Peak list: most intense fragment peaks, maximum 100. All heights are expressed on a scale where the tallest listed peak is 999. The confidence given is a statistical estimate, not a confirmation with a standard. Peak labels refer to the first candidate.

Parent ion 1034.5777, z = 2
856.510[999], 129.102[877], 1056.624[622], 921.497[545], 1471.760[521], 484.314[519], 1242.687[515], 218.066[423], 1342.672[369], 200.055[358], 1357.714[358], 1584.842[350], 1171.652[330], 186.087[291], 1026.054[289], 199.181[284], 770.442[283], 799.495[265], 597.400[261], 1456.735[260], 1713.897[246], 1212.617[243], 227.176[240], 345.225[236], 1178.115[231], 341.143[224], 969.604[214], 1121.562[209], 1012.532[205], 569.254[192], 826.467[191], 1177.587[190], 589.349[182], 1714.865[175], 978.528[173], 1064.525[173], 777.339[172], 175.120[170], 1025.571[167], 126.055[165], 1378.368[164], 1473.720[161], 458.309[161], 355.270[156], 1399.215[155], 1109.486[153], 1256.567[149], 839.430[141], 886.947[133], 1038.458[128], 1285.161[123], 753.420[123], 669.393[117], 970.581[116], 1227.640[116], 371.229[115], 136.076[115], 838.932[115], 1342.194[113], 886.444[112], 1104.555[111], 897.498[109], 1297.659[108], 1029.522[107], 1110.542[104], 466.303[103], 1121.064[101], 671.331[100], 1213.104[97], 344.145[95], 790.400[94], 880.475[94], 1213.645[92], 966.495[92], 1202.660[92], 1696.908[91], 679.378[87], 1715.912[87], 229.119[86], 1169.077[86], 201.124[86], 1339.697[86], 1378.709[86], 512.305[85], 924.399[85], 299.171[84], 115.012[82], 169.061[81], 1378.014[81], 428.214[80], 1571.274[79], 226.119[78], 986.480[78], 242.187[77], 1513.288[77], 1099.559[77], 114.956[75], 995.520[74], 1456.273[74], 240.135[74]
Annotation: 175.120 y1+ | 199.181 a2+ | 201.124 SI internal | 227.176 b2+ | 242.187 LK internal | 345.225 y3+ | 355.270 b3+ | 371.229 LKE internal | 458.309 y4+ | 466.303 b4-H2O+ | 484.314 b4+ | 589.349 y5+ | 597.400 b5+ | 799.495 y7+ | 826.467 b7+ | 856.510 y8+ | 880.475 b8-NH3+ | 897.498 b8+ | 921.497 y17++ | 1012.532 b9+ | 1025.571 p-H2O++ | 1056.624 y10+ | 1099.559 b10+ | 1171.652 y11+ | 1242.687 y12+ | 1339.697 y13-H2O+ | 1357.714 y13+ | 1471.760 y14+ | 1584.842 y15+ | 1713.897 y16+
Call: LLKELNDADSIGPIMLGLR (almost certain, 99%)
Error: +0.5 ppm
Intensity explained: 44%
Bond coverage: 15 of 18
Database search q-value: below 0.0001
Protein: Malic protein NAD-binding protein (Celly_1875, F0RCK1)
Residues: 707-725
Species: Cellulophaga lytica
Order not fixed by the main ion series: P13-I14, G17-L18

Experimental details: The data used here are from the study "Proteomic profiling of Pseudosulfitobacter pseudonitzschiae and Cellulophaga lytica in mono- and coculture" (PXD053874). Organisms in this study: Cellulophaga lytica and Pseudosulfitobacter pseudonitzschiae. The sample: material: cells from agar colonies; medium: RMAR agar (1.2% agar). Proteolysis: trypsin. The instrument in this experiment was Orbitrap Exploris 480; ions were fragmented by HCD.